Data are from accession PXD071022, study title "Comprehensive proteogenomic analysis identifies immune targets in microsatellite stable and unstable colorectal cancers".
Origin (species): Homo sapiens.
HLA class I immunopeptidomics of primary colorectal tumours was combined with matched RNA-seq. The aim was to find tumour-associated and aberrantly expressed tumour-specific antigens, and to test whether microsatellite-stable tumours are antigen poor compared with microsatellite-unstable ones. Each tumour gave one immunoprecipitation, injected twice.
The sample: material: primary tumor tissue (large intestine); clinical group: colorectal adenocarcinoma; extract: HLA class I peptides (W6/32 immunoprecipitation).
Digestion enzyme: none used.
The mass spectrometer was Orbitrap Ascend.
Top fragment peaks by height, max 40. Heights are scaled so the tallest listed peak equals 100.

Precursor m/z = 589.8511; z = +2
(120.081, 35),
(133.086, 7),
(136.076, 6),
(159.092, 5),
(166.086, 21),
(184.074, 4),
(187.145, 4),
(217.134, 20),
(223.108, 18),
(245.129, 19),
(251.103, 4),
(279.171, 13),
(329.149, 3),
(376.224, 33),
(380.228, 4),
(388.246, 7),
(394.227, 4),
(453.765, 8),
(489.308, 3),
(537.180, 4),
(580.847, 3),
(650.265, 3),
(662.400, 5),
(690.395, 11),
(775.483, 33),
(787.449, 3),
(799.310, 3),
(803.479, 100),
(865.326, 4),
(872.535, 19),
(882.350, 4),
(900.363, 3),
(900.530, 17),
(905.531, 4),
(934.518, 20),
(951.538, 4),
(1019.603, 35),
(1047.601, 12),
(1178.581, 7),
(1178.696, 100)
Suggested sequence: ARYVSLIPFL
ID confidence: moderate
Other candidates: REKYLLPFL, very low
Precursor neutral mass: 1177.688 Da
Peak labels, assuming the first:
(120.081, 35) (Imm-F),
(133.086, 7) (none),
(136.076, 6) (Imm-Y),
(159.092, 5) (none),
(166.086, 21) (none),
(184.074, 4) (none),
(187.145, 4) (none),
(217.134, 20) (none),
(223.108, 18) (none),
(245.129, 19) (none),
(251.103, 4) (none),
(279.171, 13) (y2),
(329.149, 3) (none),
(376.224, 33) (y3),
(380.228, 4) (none),
(388.246, 7) (none),
(394.227, 4) (none),
(453.765, 8) (none),
(489.308, 3) (y4),
(537.180, 4) (none),
(580.847, 3) (precursor-H2O²⁺),
(650.265, 3) (none),
(662.400, 5) (a6),
(690.395, 11) (b6),
(775.483, 33) (a7),
(787.449, 3) (none),
(799.310, 3) (none),
(803.479, 100) (b7),
(865.326, 4) (none),
(872.535, 19) (a8),
(882.350, 4) (none),
(900.363, 3) (none),
(900.530, 17) (b8),
(905.531, 4) (none),
(934.518, 20) (none),
(951.538, 4) (none),
(1019.603, 35) (a9),
(1047.601, 12) (b9),
(1178.581, 7) (none),
(1178.696, 100) (precursor)